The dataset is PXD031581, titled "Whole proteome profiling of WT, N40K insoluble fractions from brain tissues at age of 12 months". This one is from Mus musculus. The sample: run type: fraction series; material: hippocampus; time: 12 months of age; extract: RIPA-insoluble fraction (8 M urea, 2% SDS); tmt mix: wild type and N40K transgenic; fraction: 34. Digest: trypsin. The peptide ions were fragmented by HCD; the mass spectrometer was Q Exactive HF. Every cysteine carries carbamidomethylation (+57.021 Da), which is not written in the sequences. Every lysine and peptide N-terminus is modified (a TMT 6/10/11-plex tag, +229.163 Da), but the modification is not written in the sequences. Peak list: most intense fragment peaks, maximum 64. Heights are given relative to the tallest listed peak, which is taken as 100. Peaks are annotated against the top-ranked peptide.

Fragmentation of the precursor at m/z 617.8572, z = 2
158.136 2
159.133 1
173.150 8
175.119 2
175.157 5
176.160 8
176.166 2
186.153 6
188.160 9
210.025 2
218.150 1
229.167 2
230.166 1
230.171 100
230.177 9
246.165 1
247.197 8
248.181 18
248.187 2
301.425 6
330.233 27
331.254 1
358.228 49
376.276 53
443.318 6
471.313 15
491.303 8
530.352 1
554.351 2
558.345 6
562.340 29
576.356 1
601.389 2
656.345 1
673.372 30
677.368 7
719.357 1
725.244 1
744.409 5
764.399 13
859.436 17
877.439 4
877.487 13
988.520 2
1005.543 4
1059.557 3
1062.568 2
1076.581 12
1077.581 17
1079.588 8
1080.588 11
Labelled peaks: y1 +K (376.276), y2 +D (491.303), y3 +A (562.340), y4 +D (677.368), y5 +S (764.399), y6 +L (877.487), b1 +Q (358.228), b2 +L (471.313), b3 +S (558.345), b4 +D (673.372), b5 +A (744.409), b6 +D (859.436), b4-NH3 (656.345), a1 (330.233), a2 (443.318), a3 (530.352), cleaved tag (230.171)
Sequences that fit:
* QLSDADK	0.99
Modifications: only the fixed ones; Molecular formula: C47[13C]8H93N11[15N]2O18; Share of listed intensity explained: 70%; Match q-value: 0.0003; Protein: Rho guanine nucleotide exchange factor TIAM1 (Tiam1, Q60610); Species: Mus musculus